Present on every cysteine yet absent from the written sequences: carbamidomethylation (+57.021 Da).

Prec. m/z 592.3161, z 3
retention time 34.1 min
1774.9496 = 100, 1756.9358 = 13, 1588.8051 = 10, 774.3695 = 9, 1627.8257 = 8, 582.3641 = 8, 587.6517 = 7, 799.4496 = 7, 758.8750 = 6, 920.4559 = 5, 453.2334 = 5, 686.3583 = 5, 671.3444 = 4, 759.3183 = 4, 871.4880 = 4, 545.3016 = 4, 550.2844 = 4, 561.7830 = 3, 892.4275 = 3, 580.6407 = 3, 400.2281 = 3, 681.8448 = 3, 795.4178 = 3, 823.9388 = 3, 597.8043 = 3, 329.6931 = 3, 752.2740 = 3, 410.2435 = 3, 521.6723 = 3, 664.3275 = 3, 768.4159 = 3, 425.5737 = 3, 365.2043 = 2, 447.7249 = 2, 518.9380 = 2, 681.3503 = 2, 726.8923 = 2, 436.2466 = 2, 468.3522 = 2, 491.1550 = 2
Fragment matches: y6+ 582.3641, y9++ +ID(al)A 453.2334, y11++ +LA 545.3016, y14++ +YSL 726.8923, y15++ +H 795.4178, y16++ +G 823.9388, b6+ 686.3583, b7+ +L 799.4496, b7++ 400.2281, b10++ +AID(al) 561.7830, b13++ +APA 681.3503, y8-H2O+ 774.3695, p+ 1774.9496
Putative peptide: KGHYSLLAIDAPAPAVK and an aluminium ion in place of three protons (+23.958 Da), position not fixed by the fragments (90%)
Protein: Small ribosomal subunit protein bS6 (rpsF, B8GVN6)
Protein positions: 57-73
Protein's organism: Caulobacter vibrioides

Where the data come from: Sample source (organism): Caulobacter vibrioides NA1000. Caulobacter vibrioides strains with mutated or truncated PcoB (outer membrane copper transporter) and PcoA were compared by proteomics of periplasmic/outer membrane fractions. The study asks how the PcoB N-terminal domain affects PcoA and PcoB abundance and stability. Recorded for this sample: strain: NA1000; medium: PYE. Digestion of the proteins employed trypsin. Mass spectrometer used: timsTOF Pro.